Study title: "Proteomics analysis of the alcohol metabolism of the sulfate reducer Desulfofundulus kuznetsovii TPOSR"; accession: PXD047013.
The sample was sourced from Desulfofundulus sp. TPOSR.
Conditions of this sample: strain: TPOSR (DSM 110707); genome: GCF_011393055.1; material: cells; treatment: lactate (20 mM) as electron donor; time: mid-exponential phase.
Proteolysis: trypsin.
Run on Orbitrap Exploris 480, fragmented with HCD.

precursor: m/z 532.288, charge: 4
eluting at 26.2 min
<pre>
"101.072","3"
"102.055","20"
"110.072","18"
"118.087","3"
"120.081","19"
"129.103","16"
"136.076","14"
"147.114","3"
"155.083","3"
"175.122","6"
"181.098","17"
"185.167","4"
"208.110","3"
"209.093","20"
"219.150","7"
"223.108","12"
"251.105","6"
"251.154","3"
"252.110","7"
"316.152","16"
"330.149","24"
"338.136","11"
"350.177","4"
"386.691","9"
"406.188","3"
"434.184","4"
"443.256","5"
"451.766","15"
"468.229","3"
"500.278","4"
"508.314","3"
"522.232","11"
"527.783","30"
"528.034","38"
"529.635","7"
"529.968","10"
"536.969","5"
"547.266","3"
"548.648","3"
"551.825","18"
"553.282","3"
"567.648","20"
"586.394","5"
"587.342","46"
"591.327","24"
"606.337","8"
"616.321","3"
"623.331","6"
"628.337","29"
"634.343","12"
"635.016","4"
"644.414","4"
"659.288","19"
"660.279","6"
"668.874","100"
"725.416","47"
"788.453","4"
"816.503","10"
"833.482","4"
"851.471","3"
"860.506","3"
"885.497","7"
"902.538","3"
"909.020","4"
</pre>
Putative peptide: QPEAGGHLYASLPTYRLPR 99%
Mods: none
Molecular formula: C96H148N28O27
Calculated monoisotopic mass: 2125.1069 Da
Matched intensity: 73%
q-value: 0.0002
Precursor neutral mass: 2125.123 Da
Residues the ladder does not order: Q1-P2, P13-P18
Ion assignments: 101.072: a1 | 102.055: imm(E) | 110.072: imm(H) | 136.076: imm(Y) | 175.122: y1 | 208.110: b2-H2O | 209.093: b2-NH3 | 251.154: int(HL) | 252.110: int(GGH) | 330.149: b7-H2O 2+ | 338.136: b3-NH3 | 386.691: b8-H2O 2+ | 443.256: y7-NH3 2+ | 451.766: y7 2+ | 468.229: b9-H2O 2+ | 508.314: y8 2+ | 522.232: b6-H2O | 527.783: prec-H2O 4+ | 528.034: prec-NH3 4+ | 529.635: y13 3+ | 529.968: y13 3+ 13C | 547.266: b11-H2O 2+ | 548.648: y14 3+ | 551.825: y9 2+ | 567.648: y15 3+ | 587.342: y10 2+ | 591.327: y16 3+ | 634.343: y17 3+ | 659.288: b7-H2O | 660.279: b7-NH3 | 668.874: y11 2+ | 725.416: y12 2+ | 788.453: y6-NH3 | 885.497: y7-NH3 | 902.538: y7